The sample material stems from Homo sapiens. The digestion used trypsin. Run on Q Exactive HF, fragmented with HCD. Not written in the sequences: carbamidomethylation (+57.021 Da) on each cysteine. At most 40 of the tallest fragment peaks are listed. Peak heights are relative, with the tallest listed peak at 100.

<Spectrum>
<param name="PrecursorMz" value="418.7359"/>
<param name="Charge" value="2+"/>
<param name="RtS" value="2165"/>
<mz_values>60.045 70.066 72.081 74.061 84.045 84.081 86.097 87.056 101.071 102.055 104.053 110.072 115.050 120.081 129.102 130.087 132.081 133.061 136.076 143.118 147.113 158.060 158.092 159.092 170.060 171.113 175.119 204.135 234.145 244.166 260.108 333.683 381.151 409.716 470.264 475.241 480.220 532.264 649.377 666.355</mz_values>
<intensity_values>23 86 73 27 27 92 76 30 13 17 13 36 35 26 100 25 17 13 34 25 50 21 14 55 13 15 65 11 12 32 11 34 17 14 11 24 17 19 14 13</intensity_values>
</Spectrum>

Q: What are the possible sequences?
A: DQHVLPK
Reliability: probable, 95%

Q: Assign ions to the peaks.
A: 70.066 is immonium P, 72.081 is immonium V, 84.045 is immonium Q-NH3, 84.081 is immonium K-NH3, 86.097 is immonium L/I, 101.071 is immonium Q, 110.072 is immonium H, 129.102 is y1-H2O, 130.087 is y1-NH3, 147.113 is y1, 244.166 is y2, 381.151 is b3, 480.220 is b4

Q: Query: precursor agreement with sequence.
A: Against the calculated m/z of 418.7349, the error is +2.4 ppm.

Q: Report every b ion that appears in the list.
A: b3 and b4.